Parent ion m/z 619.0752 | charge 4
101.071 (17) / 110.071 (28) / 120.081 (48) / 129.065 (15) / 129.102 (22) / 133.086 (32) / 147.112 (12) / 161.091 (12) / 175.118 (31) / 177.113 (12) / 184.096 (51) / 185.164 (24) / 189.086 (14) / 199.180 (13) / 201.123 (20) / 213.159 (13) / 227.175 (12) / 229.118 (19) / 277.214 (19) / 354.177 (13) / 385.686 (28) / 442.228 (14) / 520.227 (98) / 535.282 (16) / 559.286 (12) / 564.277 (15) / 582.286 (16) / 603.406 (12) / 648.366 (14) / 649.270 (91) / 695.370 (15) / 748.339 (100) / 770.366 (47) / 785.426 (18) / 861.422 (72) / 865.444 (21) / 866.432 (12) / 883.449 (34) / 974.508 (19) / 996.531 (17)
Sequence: AGGVEHQQLLDLAQK[Succinyl]HLSSVSR - 40%; other - 60%
Measured neutral mass: 2472.272 Da
Interpreted peaks: y1 at 175.12, y5 at 535.28, y6 at 648.37, y7 at 785.43, b2 at 129.07, a2 at 101.07, imm(H) at 110.07

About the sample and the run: The sample derives from Mus musculus. Recorded for this sample: strain: C57BL/6; material: brain tissue; treatment: sham (saline injection); time: 3 days after surgery; extract: succinyllysine-enriched peptides. Protein cleavage by trypsin. Recorded with HCD fragmentation (instrument: Q Exactive HF).